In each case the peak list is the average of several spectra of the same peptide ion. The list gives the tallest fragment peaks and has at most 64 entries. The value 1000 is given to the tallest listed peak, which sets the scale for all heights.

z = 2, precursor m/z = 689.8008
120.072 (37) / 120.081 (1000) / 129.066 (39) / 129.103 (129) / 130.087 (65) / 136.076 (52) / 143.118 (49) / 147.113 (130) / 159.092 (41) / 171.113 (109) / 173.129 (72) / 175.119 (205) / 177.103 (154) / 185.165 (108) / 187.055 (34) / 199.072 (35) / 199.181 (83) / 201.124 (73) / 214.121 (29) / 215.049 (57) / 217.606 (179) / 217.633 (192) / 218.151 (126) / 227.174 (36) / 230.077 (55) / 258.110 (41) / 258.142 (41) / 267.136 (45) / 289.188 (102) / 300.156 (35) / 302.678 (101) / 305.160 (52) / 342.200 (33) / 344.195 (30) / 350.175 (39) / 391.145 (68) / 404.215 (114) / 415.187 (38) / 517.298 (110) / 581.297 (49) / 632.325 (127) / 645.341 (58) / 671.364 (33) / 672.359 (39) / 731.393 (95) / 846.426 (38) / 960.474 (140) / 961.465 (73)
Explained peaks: 147.11 = y1, 218.15 = y2, 289.19 = y3, 404.22 = y4, 517.30 = y5, 632.33 = y6, 731.39 = y7, 846.43 = y8, 960.47 = y9, 215.05 = b2, 129.10 = y1-H2O, 130.09 = y1-NH3, 201.12 = y2-NH3, 187.06 = a2, 129.07 = internal-AG, 230.08 = internal-NN[+0.9840], 258.11 = internal-DAA, 300.16 = internal-LDA, 415.19 = internal-DLDA, 120.08 = F immonium, 961.47 = y9 iso1
Possible sequences: {"C[+39.9949]AGFNN[+0.9840]VDLDAAK": "90%", "C[+39.9949]AGFN[+0.9840]NVDLDAAK": "10%"}
Positional isomers that this scan does not fully resolve.
Modified residues: cyclised carbamidomethylation on C1 and deamidation on N6
Monoisotopic mass: 1377.5871 Da
Taxon: Escherichia coli
Order taken from the database: C1-A2, G3-F4

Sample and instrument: organism=Escherichia coli. Spectra were acquired by HCD fragmentation.